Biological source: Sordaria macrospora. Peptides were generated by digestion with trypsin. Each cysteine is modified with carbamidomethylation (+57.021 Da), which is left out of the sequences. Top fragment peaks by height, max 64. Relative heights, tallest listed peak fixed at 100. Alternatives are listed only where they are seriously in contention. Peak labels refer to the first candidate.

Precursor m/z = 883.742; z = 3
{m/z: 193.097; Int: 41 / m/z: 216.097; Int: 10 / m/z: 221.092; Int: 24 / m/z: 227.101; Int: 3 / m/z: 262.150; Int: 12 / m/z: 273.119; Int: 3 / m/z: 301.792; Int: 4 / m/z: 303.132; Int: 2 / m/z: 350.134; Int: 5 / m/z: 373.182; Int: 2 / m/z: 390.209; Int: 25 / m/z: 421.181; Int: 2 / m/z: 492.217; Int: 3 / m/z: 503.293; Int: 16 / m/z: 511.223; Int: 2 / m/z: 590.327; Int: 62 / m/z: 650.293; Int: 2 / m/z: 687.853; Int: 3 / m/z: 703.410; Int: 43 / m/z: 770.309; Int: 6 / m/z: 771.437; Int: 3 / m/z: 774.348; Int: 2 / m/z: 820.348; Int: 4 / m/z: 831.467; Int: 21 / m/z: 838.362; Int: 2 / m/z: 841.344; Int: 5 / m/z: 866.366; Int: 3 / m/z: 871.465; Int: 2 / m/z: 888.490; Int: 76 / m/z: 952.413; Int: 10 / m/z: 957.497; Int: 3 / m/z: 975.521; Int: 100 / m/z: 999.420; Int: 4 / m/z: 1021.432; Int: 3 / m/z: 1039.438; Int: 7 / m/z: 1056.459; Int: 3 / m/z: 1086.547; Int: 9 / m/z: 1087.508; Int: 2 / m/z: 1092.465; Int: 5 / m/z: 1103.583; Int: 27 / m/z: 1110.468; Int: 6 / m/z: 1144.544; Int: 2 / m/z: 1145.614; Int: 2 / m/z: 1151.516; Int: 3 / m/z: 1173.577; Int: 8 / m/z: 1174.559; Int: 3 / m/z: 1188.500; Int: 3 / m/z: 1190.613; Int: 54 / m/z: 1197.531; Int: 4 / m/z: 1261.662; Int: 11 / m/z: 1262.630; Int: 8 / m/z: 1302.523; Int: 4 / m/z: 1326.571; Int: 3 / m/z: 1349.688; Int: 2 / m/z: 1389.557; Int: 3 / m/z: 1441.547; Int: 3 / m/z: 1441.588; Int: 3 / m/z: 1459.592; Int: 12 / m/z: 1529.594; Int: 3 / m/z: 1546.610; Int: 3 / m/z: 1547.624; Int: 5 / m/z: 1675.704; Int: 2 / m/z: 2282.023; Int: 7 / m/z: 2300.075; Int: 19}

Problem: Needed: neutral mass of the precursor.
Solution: 2648.204 Da, the result of (m/z minus 1.00728) times 3.

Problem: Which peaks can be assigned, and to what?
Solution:
- a2+, 193.097
- int TN, 216.097
- b2+, 221.092
- int EP, 227.101
- y2+, 262.150
- int NSA, 273.119
- int STN, 303.132
- b3+, 350.134
- y3-NH3+, 373.182
- y3+, 390.209
- b8++, 421.181
- int PEGHA, 492.217
- y4+, 503.293
- y5+, 590.327
- y6+, 703.410
- b7+, 770.309
- y7+, 831.467
- b8+, 841.344
- y8-NH3+, 871.465
- y8+, 888.490
- y9+, 975.521
- b10+, 999.420
- y10-NH3+, 1086.547
- y10+, 1103.583
- y11-NH3+, 1173.577
- y11+, 1190.613
- b15-H2O+, 1441.588
- y23+, 2300.075

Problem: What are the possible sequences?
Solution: GYEPEGHAGTSTNSASQSGQLSIQSR [almost certain]

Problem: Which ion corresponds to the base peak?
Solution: m/z: 975.521 | Ion: y9+ | Description: the last 9 residues (SGQLSIQSR), charge 1+

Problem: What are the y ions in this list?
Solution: y2, y3, y4, y5, y6, y7, y8, y9, y10, y11 and y23.